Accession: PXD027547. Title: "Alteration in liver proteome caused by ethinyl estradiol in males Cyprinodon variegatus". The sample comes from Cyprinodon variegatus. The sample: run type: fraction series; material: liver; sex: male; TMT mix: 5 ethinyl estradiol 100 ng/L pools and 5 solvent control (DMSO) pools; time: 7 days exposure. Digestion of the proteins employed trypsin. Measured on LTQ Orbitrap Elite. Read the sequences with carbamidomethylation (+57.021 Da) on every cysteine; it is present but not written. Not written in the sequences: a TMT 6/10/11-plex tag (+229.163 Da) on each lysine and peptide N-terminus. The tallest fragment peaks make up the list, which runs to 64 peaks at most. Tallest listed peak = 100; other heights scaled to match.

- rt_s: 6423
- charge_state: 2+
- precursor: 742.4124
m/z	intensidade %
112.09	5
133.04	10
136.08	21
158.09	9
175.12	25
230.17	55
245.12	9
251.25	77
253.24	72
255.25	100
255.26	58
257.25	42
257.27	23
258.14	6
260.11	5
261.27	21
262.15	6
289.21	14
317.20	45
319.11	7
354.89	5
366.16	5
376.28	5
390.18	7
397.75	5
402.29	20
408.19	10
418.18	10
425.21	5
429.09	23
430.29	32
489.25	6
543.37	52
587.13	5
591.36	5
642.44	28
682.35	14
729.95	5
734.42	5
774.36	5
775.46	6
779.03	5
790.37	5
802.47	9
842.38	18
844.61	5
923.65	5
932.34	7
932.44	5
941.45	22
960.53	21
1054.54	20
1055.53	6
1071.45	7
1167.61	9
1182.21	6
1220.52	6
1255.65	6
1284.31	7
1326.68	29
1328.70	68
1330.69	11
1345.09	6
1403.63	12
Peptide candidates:
1. SILVCTGVYSR (confident)
Molecular formula: C62[13C]4H111N16[15N]O19S | Calculated monoisotopic mass: 1482.8067 Da | Precursor error: +2.4 ppm | Share of listed intensity explained: 41% | Bond coverage: 9 of 10 | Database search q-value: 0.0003 | Observed mass: 1482.810 Da | Residues the ladder does not order: T6-G7
Annotation: 112.09 (immonium R-NH3), 133.04 (immonium C(cam)), 136.08 (immonium Y), 158.09 (y1-NH3), 175.12 (y1), 230.17 (tag ion), 245.12 (y2-NH3), 258.14 (int(TGV)), 262.15 (y2), 289.21 (a1), 317.20 (b1), 319.11 (int(CTG)), 402.29 (a2), 408.19 (y3-NH3), 418.18 (int(VCTG)), 425.21 (y3), 430.29 (b2), 543.37 (b3), 642.44 (b4), 682.35 (y6), 802.47 (b5), 842.38 (y7), 941.45 (y8), 960.53 (b7), 1054.54 (y9), 1167.61 (y10)